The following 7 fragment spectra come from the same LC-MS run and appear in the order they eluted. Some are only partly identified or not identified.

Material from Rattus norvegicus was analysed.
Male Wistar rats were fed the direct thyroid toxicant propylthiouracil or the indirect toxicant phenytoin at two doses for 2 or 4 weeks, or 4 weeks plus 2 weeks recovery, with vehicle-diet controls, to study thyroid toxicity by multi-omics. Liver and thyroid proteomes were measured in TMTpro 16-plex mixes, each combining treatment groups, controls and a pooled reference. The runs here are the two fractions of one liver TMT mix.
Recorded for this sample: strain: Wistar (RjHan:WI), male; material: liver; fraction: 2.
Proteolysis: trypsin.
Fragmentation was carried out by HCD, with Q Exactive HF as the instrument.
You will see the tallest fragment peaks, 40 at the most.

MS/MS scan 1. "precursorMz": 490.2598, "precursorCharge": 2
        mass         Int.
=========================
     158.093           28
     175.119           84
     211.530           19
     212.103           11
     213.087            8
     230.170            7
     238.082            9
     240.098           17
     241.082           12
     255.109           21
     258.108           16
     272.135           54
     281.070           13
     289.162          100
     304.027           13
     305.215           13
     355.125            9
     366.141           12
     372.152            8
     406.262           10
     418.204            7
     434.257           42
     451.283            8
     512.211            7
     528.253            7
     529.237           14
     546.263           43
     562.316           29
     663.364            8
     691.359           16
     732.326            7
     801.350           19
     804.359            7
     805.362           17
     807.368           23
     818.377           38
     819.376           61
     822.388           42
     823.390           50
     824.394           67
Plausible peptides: no confident match

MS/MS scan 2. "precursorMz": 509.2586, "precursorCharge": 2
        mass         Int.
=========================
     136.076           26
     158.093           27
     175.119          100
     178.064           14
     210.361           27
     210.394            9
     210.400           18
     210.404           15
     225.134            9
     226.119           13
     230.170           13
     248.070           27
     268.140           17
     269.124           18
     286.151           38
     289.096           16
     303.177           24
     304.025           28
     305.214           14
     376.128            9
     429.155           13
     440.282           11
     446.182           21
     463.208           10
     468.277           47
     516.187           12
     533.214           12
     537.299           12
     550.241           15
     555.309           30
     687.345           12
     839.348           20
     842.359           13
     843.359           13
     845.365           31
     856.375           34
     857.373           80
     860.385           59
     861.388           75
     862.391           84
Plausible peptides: unknown

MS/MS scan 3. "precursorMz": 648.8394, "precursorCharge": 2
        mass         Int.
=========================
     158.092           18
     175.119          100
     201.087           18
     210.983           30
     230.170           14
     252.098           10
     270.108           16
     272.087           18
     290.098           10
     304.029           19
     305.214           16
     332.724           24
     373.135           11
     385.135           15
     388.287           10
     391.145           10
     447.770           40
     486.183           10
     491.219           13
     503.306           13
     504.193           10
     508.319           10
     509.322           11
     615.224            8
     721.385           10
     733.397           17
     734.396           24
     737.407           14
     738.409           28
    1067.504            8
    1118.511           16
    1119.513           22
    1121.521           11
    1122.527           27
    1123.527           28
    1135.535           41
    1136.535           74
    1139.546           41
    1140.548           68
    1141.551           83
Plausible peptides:
  [Acetyl]-ASSDTEGK[TMTpro]R, moderate, 70%
  something unlisted, very low, 30%
Assigned peaks: 158.092 (y1-17); 175.119 (y1); 201.087 (b2); 270.108 (b3-18); 272.087 (int(SSD-18)); 290.098 (int(SSD)); 305.214 (whole tag); 385.135 (b4-18); 391.145 (int(SSDT)); 447.770 (y5(2+)); 486.183 (b5-18); 504.193 (b5); 615.224 (b6-18)

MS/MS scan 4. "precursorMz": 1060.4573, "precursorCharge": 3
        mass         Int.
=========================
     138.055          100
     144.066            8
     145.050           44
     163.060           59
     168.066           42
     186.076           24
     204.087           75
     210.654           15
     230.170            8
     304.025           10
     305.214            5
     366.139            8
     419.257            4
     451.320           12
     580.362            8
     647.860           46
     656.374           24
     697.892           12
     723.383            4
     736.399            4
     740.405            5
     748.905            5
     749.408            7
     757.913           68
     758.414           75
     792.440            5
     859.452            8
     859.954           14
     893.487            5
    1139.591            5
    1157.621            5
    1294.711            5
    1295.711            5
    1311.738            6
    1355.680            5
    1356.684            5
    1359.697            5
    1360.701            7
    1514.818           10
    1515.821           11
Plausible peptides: unidentified

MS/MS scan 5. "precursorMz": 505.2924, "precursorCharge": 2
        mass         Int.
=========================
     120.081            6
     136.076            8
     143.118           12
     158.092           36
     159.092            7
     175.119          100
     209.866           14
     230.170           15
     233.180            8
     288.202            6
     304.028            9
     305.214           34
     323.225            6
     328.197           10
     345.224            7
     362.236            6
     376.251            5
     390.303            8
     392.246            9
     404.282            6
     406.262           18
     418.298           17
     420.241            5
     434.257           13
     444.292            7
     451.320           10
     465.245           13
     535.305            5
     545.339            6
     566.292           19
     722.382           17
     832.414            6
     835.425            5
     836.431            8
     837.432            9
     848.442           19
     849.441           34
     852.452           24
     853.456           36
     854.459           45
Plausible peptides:
  [TMTpro]-M[Oxidation]GGVGLR, moderate, 70%
  something unlisted, very low, 30%
Assigned peaks: 158.092 (y1-17); 175.119 (y1); 288.202 (y2); 305.214 (whole tag); 328.197 (y3-17); 345.224 (y3); 444.292 (y4); 566.292 (b3); 722.382 (b5)

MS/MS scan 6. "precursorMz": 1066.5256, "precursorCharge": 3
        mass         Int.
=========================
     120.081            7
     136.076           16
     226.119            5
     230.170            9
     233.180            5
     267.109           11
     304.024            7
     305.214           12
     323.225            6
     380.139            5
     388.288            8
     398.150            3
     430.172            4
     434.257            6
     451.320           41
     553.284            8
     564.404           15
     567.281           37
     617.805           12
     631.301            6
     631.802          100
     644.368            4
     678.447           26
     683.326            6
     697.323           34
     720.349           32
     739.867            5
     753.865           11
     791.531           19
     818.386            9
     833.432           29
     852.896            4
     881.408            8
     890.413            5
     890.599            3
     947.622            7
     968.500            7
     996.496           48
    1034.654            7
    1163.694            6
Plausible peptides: no reliable match

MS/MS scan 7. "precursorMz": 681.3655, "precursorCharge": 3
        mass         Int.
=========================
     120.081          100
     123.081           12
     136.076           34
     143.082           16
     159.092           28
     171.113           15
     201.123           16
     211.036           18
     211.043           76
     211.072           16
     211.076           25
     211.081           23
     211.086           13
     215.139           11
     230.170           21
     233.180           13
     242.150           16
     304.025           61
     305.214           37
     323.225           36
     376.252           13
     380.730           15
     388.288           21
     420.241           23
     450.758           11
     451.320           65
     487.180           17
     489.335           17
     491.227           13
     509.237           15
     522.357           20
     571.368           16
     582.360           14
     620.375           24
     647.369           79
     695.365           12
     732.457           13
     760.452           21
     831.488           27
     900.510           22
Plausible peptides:
  [TMTpro]-DINLASFIEQVAVSMT, moderate, 65%
  something unlisted, very low, 35%
Assigned peaks: 120.081 (F immonium); 305.214 (whole tag); 420.241 (b1); 647.369 (b3); 732.457 (a4); 760.452 (b4); 831.488 (b5); 900.510 (b6-18)